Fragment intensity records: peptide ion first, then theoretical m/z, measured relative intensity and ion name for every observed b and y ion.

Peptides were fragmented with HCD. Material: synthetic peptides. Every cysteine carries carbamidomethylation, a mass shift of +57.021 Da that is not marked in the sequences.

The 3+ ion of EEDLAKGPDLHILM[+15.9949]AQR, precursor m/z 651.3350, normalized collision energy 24
175.1190	8	y1
259.0925	5	b2
303.1775	3	y2
374.1194	11	b3
374.2127	5	y6 2+
374.2146	5	y3
442.7422	16	y7 2+
487.2035	9	b4
499.2842	100	y8 2+
521.2501	11	y4
558.2406	9	b5
603.2935	42	b11 2+
605.3240	7	y10 2+
633.8348	47	y11 2+
634.3341	77	y5
659.8355	20	b12 2+
697.8823	31	y12 2+
716.3776	7	b13 2+
733.4008	35	y13 2+
747.4182	35	y6
789.9429	13	y14 2+
847.4564	20	y15 2+
884.4771	3	y7
889.4431	3	b16 2+
955.4367	42	b9
1068.5208	10	b10

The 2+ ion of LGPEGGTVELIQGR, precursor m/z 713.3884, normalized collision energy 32
171.1128	3	b2
175.1190	5	y1
232.1404	15	y2
268.1656	6	b3
360.1990	29	y3
397.2082	9	b4
454.2296	3	b5
473.2831	23	y4
511.2511	2	b6
579.8093	1	y11 2+
586.3671	26	y5
612.2988	2	b7
628.3357	100	y12 2+
656.8464	28	y13 2+
711.3672	2	b8
715.4097	47	y6
814.4781	32	y7
840.4098	3	b9
915.5258	21	y8
953.4938	2	b10
972.5472	34	y9
1029.5687	90	y10
1066.5779	1	b11
1158.6113	26	y11
1255.6641	5	y12
1312.6855	5	y13

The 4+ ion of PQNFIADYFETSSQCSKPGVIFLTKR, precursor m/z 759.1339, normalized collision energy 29
175.1190	38	y1
226.1186	24	b2
332.7107	7	y5 2+
404.2616	9	y3
487.2299	26	b4
515.8240	21	y9 2+
540.9678	11	y14 3+
569.9785	13	y15 3+
600.3140	31	b5
603.6611	23	y16 3+
623.3875	8	y11 2+
664.4141	24	y5
671.3511	16	b6
695.6981	19	y18 3+
703.4028	44	y12 2+
767.4321	35	y13 2+
786.3781	61	b7
788.3948	16	y20 3+
810.9481	62	y14 2+
849.7686	13	y22 3+
854.4642	84	y15 2+
904.9880	100	y16 2+
949.4414	39	b8
969.5093	82	y17 2+
1030.6407	30	y9
1043.0435	33	y18 2+
1225.5524	12	b10

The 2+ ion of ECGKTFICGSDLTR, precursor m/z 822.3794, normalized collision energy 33
175.1190	19	y1
276.1666	6	y2
290.0805	21	b2
347.1020	7	b3
389.2507	38	y3
461.2266	1	y8 2+
475.1969	7	b4
504.2776	5	y4
576.2446	16	b5
591.3097	6	y5
648.3311	38	y6
649.3321	17	y11 2+
677.8428	16	y12 2+
723.3130	7	b6
735.3236	1	b13 2+
757.8582	17	y13 2+
808.3618	94	y7
836.3971	5	b7
921.4459	59	y8
996.4277	2	b8
1068.5143	77	y9
1169.5619	100	y10
1255.5082	2	b11
1297.6569	6	y11
1354.6783	17	y12

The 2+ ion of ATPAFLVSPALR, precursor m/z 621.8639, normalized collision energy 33
173.0921	8	b2
175.1190	12	y1
270.1448	5	b3
288.2030	1	y2
341.1819	7	b4
359.2401	1	y3
378.2423	1	y7 2+
451.7766	2	y8 2+
456.2929	27	y4
488.2504	4	b5
535.8215	37	y10 2+
543.3250	85	y5
586.3453	2	y11 2+
601.3344	3	b6
642.3933	100	y6
700.4028	1	b7
755.4774	67	y7
902.5458	75	y8
973.5829	26	y9
1070.6357	21	y10

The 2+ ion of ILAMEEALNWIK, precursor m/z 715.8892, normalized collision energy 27
147.1128	10	y1
227.1754	65	b2
260.1969	7	y2
298.2125	42	b3
429.2530	4	b4
446.2762	8	y3
501.7664	1	y8 2+
558.2956	5	b5
560.3191	18	y4
567.2866	6	y9 2+
602.8052	4	y10 2+
659.3472	6	y11 2+
673.4032	14	y5
687.3382	3	b6
744.4403	20	y6
758.3753	7	b7
871.4594	3	b8
873.4828	29	y7
985.5023	4	b9
1002.5255	47	y8
1133.5659	40	y9
1171.5817	3	b10
1204.6030	100	y10
1284.6656	1	b11
1317.6871	8	y11

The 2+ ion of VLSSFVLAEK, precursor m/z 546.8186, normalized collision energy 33
147.1128	6	y1
213.1598	29	b2
276.1554	6	y2
300.1918	3	b3
347.1925	20	y3
460.2766	23	y4
534.2922	7	b5
559.3450	12	y5
706.4134	13	y6
793.4454	15	y7
880.4775	100	y8
993.5615	14	y9